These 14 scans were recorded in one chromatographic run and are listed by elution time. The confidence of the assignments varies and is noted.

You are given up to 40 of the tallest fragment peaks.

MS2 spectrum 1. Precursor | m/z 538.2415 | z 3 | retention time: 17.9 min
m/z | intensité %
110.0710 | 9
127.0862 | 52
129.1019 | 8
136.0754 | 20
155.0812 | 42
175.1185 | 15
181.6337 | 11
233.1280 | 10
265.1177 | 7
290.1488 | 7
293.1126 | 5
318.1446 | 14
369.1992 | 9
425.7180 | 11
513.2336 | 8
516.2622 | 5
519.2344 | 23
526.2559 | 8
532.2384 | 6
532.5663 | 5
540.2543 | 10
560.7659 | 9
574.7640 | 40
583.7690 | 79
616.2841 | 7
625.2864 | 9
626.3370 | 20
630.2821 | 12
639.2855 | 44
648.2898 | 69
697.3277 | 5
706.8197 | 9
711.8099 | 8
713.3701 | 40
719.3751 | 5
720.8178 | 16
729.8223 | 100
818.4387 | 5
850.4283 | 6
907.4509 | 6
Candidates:
1) GPYES(fo)GSGHSSGLGHR, probability 50%
2) GPYESGS(fo)GHSSGLGHR, probability 40%
The fragments leave the site open.
From protein: Hornerin (HRNR, Q86YZ3)
Annotated peaks for the leading candidate: 729.8223 = y14(2+), 583.7690 = y12(2+), 648.2898 = y13(2+), 127.0862 = a2, 639.2855 = y13-H2O(2+), 155.0812 = b2, 713.3701 = y7, 574.7640 = y12-H2O(2+), 519.2344 = y15(3+), 626.3370 = y6, 136.0754 = Imm-Y, 720.8178 = y14-H2O(2+), 175.1185 = y1, 318.1446 = b3, 425.7180 = y8(2+), 110.0710 = Imm-H, 369.1992 = y3, 526.2559 = y11(2+), 265.1177 = YE-CO internal, 290.1488 = a3, 532.2384 = parent-H2O(3+), 850.4283 = y8, 907.4509 = y9, 293.1126 = YE internal, 532.5663 = parent-NH3(3+)

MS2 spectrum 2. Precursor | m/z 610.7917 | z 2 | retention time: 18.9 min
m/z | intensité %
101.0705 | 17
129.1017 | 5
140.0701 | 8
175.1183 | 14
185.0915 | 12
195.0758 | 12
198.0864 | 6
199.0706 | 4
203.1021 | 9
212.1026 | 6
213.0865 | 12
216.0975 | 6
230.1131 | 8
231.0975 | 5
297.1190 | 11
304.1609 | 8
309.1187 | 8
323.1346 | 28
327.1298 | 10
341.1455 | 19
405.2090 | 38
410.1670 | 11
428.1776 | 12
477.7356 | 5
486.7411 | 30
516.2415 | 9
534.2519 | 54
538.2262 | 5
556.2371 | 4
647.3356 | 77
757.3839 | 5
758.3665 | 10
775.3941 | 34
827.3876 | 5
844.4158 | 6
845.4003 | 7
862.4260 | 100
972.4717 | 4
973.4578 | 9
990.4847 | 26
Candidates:
1) ETQSQLESE(me)R, probability 65%
2) ETQSQLE(me)SER, probability 10%
The fragments leave the site open.
Annotated peaks for the leading candidate: 862.4260 = y7, 647.3356 = y5, 534.2519 = y4, 405.2090 = y3, 775.3941 = y6, 486.7411 = y8-H2O(2+), 990.4847 = y8, 341.1455 = b3-H2O, 101.0705 = Imm-Q, 175.1183 = y1, 213.0865 = b2-H2O, 428.1776 = b4-H2O, 758.3665 = y6-NH3, 203.1021 = a2, 973.4578 = y8-NH3, 516.2415 = y4-H2O, 230.1131 = TQ internal, 845.4003 = y7-NH3, 216.0975 = QS internal, 844.4158 = y7-H2O, 212.1026 = TQ-H2O internal, 198.0864 = QS-H2O internal, 231.0975 = b2, 757.3839 = y6-H2O, 556.2371 = b5-H2O, 972.4717 = y8-H2O

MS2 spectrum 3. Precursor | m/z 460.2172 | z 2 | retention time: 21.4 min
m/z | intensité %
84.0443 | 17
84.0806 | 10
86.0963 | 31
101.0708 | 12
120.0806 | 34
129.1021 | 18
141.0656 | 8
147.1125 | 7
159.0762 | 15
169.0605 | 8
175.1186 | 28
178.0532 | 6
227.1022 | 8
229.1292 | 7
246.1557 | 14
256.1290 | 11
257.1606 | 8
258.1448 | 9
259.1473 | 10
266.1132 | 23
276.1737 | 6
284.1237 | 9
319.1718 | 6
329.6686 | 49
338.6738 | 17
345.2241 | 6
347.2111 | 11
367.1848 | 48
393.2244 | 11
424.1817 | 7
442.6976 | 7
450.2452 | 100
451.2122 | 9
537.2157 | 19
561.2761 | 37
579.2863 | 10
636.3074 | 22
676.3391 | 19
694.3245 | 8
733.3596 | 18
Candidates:
1) (cam)-EGPEGFAR, probability 40%
2) EGPE(cam)GFAR, probability 25%
3) E(cam)GPEGFAR, probability 5%
The fragments leave the site open.
Annotated peaks for the leading candidate: 450.2452 = y4, 329.6686 = y6-H2O(2+), 367.1848 = y7(2+), 561.2761 = y5-H2O, 120.0806 = Imm-F, 175.1186 = y1, 266.1132 = GPE-H2O internal, 676.3391 = y6, 733.3596 = y7, 338.6738 = y6(2+), 84.0443 = Imm-E-H2O, 159.0762 = a1, 246.1557 = y2, 393.2244 = y3, 579.2863 = y5, 451.2122 = parent-H2O(2+), 284.1237 = GPE internal, 227.1022 = PE internal, 229.1292 = y2-NH3

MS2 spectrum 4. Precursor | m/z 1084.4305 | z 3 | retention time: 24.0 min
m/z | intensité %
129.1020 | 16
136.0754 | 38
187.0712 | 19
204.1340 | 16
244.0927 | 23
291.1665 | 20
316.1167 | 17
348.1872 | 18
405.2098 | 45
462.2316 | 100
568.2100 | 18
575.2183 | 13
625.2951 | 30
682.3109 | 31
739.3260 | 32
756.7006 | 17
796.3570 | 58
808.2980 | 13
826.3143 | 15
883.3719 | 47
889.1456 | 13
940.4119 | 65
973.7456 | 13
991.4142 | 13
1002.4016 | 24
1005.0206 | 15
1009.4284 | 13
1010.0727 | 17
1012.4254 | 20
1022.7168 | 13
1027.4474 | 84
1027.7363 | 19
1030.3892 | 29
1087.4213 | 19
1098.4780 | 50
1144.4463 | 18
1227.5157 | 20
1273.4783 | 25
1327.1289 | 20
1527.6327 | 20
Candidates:
1) GGS(fo)GGSHGGGSGFGGESGGSYGGGEEASGSGGGYGGGSGK, probability 15%
2) GGSGGS(fo)HGGGSGFGGESGGSYGGGEEASGSGGGYGGGSGK, probability 15%
3) (fo)-GGSGGSHGGGSGFGGESGGSYGGGEEASGSGGGYGGGSGK, probability 5%
The fragments leave the site open.
Annotated peaks for the leading candidate: 462.2316 = y6, 1027.4474 = y13, 940.4119 = y12, 796.3570 = y10, 1098.4780 = y14, 405.2098 = y5, 136.0754 = Imm-Y, 739.3260 = y9, 682.3109 = y8, 625.2951 = y7, 1030.3892 = b13, 1273.4783 = b16, 1002.4016 = a13, 244.0927 = GGE internal, 1227.5157 = y15, 1527.6327 = y19, 291.1665 = y3, 1087.4213 = b14, 187.0712 = GE internal, 568.2100 = b7, 1144.4463 = b15, 348.1872 = y4, 204.1340 = y2, 129.1020 = y1-H2O, 826.3143 = b11, 808.2980 = b11-H2O, 1009.4284 = y13-H2O

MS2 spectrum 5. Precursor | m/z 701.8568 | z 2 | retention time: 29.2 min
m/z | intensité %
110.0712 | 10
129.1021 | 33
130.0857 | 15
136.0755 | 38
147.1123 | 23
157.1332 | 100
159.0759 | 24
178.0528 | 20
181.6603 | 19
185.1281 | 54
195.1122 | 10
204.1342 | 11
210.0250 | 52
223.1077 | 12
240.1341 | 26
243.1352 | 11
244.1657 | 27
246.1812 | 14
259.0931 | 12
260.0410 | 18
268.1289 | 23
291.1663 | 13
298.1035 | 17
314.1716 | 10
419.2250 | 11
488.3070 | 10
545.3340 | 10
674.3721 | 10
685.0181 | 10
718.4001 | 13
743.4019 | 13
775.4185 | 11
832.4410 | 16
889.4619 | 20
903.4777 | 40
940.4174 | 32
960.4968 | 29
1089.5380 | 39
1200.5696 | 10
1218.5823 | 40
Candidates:
1) ALEEANTE(cam)LEVK, probability 50%
2) ALEEANTELE(cam)VK, probability 20%
3) ALEE(cam)ANTELEVK, probability 5%
The fragments leave the site open.
Annotated peaks for the leading candidate: 157.1332 = a2, 185.1281 = b2, 1218.5823 = y10, 1089.5380 = y9, 129.1021 = y1-H2O, 960.4968 = y8, 147.1123 = y1, 889.4619 = y7, 130.0857 = y1-NH3, 246.1812 = y2, 259.0931 = EE internal, 775.4185 = y6, 243.1352 = LE internal, 1200.5696 = y10-H2O, 314.1716 = b3, 674.3721 = y5, 488.3070 = y4

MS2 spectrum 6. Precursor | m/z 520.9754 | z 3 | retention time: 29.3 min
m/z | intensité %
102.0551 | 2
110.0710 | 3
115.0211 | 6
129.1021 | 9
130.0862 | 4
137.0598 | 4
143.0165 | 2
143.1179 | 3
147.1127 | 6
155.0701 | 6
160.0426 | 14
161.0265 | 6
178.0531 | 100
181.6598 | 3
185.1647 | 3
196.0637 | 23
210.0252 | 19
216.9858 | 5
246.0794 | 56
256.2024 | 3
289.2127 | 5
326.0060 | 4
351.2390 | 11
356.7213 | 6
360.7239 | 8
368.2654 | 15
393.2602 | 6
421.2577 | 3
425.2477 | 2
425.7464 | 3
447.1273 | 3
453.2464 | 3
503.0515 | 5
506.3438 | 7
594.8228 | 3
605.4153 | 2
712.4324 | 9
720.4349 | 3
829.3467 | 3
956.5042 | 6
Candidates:
1) LK(me)HLVDEPQNLIK, probability 85%
Mods: methylation on K2 | Formula: C71H121N19O20 | Precursor mass error: +0.5 ppm | Bond coverage: 8 of 12 | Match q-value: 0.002 | From protein: Albumin (ALB, P02769)
Annotated peaks: 712.4324 = y6, 129.1021 = y1-H2O, 360.7239 = b6(2+), 506.3438 = b4, 147.1127 = y1, 356.7213 = y6(2+), 393.2602 = b3, 956.5042 = y8, 130.0862 = y1-NH3, 720.4349 = b6, 256.2024 = b2, 594.8228 = b10(2+), 110.0710 = Imm-H, 605.4153 = b5, 425.2477 = b7(2+), 102.0551 = Imm-E

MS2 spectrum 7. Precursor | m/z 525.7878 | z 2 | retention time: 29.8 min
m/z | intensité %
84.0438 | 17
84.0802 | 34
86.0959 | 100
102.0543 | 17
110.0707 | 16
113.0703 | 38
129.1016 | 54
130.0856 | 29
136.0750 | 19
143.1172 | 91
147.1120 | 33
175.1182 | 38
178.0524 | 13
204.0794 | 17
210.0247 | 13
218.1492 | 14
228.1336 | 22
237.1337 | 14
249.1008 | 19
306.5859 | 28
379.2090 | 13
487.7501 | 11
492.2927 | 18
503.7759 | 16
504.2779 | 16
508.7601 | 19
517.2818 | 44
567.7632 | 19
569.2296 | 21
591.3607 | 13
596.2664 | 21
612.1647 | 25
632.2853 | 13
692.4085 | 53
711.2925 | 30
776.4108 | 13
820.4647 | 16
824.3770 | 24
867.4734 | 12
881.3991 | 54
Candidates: unassigned

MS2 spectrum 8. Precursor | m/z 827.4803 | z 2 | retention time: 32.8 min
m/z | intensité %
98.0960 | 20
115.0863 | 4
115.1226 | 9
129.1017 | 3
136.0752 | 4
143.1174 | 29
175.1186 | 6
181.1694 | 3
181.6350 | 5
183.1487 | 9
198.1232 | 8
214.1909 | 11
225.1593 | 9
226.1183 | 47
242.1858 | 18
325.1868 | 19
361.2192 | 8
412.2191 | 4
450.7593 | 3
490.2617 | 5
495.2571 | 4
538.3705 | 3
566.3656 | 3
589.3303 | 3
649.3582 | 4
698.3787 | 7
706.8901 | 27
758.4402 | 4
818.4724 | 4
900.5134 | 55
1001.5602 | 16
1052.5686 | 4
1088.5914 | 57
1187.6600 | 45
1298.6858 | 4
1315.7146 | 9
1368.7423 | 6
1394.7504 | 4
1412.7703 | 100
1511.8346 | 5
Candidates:
1) K(me)VPQVSTPTLVEVSR, probability 90%
Mods: methylation on K1 | Formula: C73H128N20O23 | Precursor mass error: -0.0 ppm | Bond coverage: 11 of 14 | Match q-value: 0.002
Annotated peaks: 1412.7703 = y13, 1088.5914 = y10, 900.5134 = y8, 226.1183 = PQ internal, 1187.6600 = y11, 706.8901 = y13(2+), 325.1868 = VPQ internal, 242.1858 = b2, 1001.5602 = y9, 214.1909 = a2, 115.1226 = a1, 225.1593 = b2-NH3, 1315.7146 = y12, 361.2192 = y3, 198.1232 = PQ-CO internal, 698.3787 = y13-NH3(2+), 175.1186 = y1, 1511.8346 = y14, 490.2617 = y4, 1298.6858 = y12-NH3, 412.2191 = PQVS internal, 1394.7504 = y13-H2O, 649.3582 = y12-H2O(2+), 818.4724 = parent-H2O(2+), 538.3705 = a5, 589.3303 = y5, 566.3656 = b5, 450.7593 = y8(2+)

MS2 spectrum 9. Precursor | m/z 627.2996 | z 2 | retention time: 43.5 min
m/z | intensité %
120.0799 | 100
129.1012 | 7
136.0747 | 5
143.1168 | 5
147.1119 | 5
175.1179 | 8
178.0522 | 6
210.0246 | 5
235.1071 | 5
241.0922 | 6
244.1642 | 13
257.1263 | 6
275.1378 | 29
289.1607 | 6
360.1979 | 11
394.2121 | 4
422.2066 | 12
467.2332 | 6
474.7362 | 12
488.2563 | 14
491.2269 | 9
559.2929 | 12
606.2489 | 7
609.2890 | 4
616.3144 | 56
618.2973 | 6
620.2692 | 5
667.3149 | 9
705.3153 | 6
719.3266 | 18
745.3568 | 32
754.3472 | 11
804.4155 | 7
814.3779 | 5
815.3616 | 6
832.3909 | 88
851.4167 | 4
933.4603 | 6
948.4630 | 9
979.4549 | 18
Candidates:
1) (fo)-VFFSEGAQANR, probability 90%
Mods: formylation on the N-terminus | Formula: C55H80N16O18 | Precursor mass error: +0.8 ppm | Bond coverage: 9 of 10 | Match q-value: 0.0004 | From protein: Methylcrotonoyl-CoA carboxylase subunit alpha, mitochondrial (Mccc1, Q99MR8)
Annotated peaks: 120.0799 = Imm-F, 832.3909 = y8, 616.3144 = y6, 745.3568 = y7, 275.1378 = b2, 979.4549 = y9, 488.2563 = y4, 422.2066 = b3, 559.2929 = y5, 360.1979 = y3, 491.2269 = b4-H2O, 175.1179 = y1, 257.1263 = b2-H2O, 289.1607 = y2, 618.2973 = parent-H2O(2+), 815.3616 = y8-NH3, 814.3779 = y8-H2O, 235.1071 = FS internal, 620.2692 = b5-H2O, 394.2121 = a3

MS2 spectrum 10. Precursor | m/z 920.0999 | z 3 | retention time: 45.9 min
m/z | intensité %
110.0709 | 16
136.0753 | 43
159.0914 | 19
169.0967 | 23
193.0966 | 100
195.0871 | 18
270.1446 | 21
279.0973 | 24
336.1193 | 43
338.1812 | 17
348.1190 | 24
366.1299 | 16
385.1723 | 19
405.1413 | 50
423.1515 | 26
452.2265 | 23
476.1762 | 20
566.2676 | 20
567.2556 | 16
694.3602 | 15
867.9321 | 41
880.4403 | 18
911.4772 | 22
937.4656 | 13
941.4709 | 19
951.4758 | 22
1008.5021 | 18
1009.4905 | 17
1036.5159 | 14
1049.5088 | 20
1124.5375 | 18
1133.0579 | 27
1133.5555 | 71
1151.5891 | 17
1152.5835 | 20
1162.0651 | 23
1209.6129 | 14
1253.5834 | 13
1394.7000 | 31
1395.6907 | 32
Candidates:
1) (cam)-YDSAPATDGSGTALGWTVAWKNNYR, probability 30%
2) YD(cam)SAPATDGSGTALGWTVAWKNNYR, probability 5%
The fragments leave the site open.
Annotated peaks for the leading candidate: 193.0966 = a1, 1133.5555 = y21(2+) M+1, 405.1413 = b3-H2O, 336.1193 = b2, 136.0753 = Imm-Y, 1394.7000 = y11, 1133.0579 = y21(2+), 423.1515 = b3, 452.2265 = y3, 169.0967 = AP internal, 951.4758 = y7, 270.1446 = PAT internal, 566.2676 = y4, 1152.5835 = y9 M+1, 476.1762 = b4-H2O, 159.0914 = Imm-W, 385.1723 = PATD internal, 1124.5375 = y21-NH3(2+), 880.4403 = y6, 1151.5891 = y9, 338.1812 = y2, 694.3602 = y5

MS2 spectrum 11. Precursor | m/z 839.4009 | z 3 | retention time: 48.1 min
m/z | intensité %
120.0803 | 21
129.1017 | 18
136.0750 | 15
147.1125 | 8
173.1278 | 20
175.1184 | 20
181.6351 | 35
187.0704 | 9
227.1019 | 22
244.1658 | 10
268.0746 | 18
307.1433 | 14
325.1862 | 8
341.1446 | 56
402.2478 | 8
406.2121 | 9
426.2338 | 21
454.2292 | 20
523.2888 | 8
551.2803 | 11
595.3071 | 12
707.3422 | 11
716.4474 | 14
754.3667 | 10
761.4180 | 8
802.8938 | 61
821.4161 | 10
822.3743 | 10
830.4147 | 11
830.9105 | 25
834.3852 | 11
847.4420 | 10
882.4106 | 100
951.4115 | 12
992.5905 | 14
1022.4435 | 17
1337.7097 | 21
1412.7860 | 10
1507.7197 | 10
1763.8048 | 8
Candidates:
1) DAIPENLPPLTADFAEDK(cm)DVC(cam)K, probability 40%
Annotated peaks: 882.4106 = y15(2+), 341.1446 = PEN internal, 120.0803 = Imm-F, 454.2292 = IPEN internal, 129.1017 = y1-H2O, 1022.4435 = y8, 307.1433 = y2, 595.3071 = PPLTAD internal, 951.4115 = y7, 551.2803 = PENLP internal, 707.3422 = y5, 822.3743 = y6, 406.2121 = y3, 187.0704 = b2, 1763.8048 = y15, 325.1862 = NLP internal, 147.1125 = y1

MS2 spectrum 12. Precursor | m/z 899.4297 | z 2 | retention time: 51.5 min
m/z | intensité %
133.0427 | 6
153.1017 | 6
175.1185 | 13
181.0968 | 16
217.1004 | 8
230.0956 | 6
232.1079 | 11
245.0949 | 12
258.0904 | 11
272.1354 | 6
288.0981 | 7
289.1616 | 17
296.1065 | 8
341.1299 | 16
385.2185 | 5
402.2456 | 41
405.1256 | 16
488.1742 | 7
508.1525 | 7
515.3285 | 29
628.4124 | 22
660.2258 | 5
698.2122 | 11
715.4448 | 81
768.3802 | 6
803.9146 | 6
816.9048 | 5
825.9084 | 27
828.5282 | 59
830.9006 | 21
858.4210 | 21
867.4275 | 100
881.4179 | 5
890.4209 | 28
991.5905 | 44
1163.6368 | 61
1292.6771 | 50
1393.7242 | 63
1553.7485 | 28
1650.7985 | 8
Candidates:
1) M(ox)PC(cam)TED(cam)YLSLILNR, probability 90%
Mods: oxidation on M1, carbamidomethylation on C3 and carbamidomethylation on D6 | Formula: C76H124N20O26S2 | Precursor mass error: +0.6 ppm | Bond coverage: 13 of 13 | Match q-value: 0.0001 | From protein: Albumin (ALB, P02769)
Annotated peaks: 867.4275 = parent-CH4SO(2+), 715.4448 = y6, 1393.7242 = y11, 1163.6368 = y9, 828.5282 = y7, 1292.6771 = y10, 991.5905 = y8, 402.2456 = y3, 515.3285 = y4, 890.4209 = parent-H2O(2+), 1553.7485 = y12, 825.9084 = y13(2+), 628.4124 = y5, 289.1616 = y2, 405.1256 = b3, 181.0968 = b2-CH4SO, 175.1185 = y1, 245.0949 = b2, 258.0904 = PC(cam) internal, 1650.7985 = y13, 217.1004 = a2, 272.1354 = y2-NH3, 768.3802 = y12-H2O(2+), 230.0956 = PC(cam)-CO internal, 133.0427 = Imm-C(cam), 385.2185 = y3-NH3, 816.9048 = y13-H2O(2+), 660.2258 = PC(cam)TED(cam) internal

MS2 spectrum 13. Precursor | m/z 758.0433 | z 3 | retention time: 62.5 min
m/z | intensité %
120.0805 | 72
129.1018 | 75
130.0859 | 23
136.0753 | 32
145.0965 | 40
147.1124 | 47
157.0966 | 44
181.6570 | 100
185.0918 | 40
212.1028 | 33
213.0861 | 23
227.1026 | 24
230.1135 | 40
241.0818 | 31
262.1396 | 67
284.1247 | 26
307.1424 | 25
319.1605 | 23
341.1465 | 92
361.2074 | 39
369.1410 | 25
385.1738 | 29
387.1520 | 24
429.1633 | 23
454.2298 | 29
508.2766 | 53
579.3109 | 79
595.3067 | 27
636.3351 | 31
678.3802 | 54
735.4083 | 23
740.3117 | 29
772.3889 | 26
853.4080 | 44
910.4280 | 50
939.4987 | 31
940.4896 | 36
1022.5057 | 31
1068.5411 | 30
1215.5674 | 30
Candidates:
1) (cam)-ATEEQLKTVM(ox)ENFVAFVDK, probability 70%
Annotated peaks: 341.1465 = b3-H2O, 579.3109 = y5, 129.1018 = y1-H2O, 120.0805 = Imm-F, 262.1396 = y2, 678.3802 = y6, 508.2766 = y4, 147.1124 = y1, 230.1135 = b2, 361.2074 = y3, 212.1028 = b2-H2O, 939.4987 = y8, 1215.5674 = y10, 1068.5411 = y9, 772.3889 = y13(2+), 369.1410 = EEQ-H2O internal, 387.1520 = EEQ internal, 130.0859 = y1-NH3

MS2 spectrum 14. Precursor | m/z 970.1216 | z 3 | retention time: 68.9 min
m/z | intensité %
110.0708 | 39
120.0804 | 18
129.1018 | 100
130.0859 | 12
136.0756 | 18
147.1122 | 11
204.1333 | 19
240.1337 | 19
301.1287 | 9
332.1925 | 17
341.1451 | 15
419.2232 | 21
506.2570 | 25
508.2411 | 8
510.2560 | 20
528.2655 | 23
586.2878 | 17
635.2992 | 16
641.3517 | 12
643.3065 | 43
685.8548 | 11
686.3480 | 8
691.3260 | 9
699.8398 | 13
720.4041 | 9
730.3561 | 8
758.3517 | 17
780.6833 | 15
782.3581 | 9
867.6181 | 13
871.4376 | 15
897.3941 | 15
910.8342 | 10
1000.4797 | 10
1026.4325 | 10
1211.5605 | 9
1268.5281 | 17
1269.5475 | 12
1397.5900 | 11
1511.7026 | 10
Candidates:
1) (fo)-LEKEIETYHNLLEGGQEDFESSGAGK, probability 85%
Mods: formylation on the N-terminus | Formula: C125H190N32O48 | Precursor mass error: +0.7 ppm | Bond coverage: 17 of 25 | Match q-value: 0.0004 | From protein: Keratin, type I cytoskeletal 9 (KRT9, P35527)
Annotated peaks: 129.1018 = y1-H2O, 643.3065 = b10(2+), 110.0708 = Imm-H, 506.2570 = y6, 528.2655 = b4, 419.2232 = y5, 510.2560 = b4-H2O, 204.1333 = y2, 120.0804 = Imm-F, 136.0756 = Imm-Y, 332.1925 = y4, 586.2878 = b9(2+), 1268.5281 = y13, 635.2992 = y7, 871.4376 = b7, 897.3941 = y9, 699.8398 = b11(2+), 641.3517 = b5, 130.0859 = y1-NH3, 147.1122 = y1, 1397.5900 = y14, 1026.4325 = y10, 691.3260 = b11-NH3(2+), 301.1287 = YH internal, 782.3581 = y8

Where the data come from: The sample was taken from Mus musculus. Proteolytic enzyme: trypsin. The fragmentation method was HCD, and the measurements were made on Orbitrap Eclipse.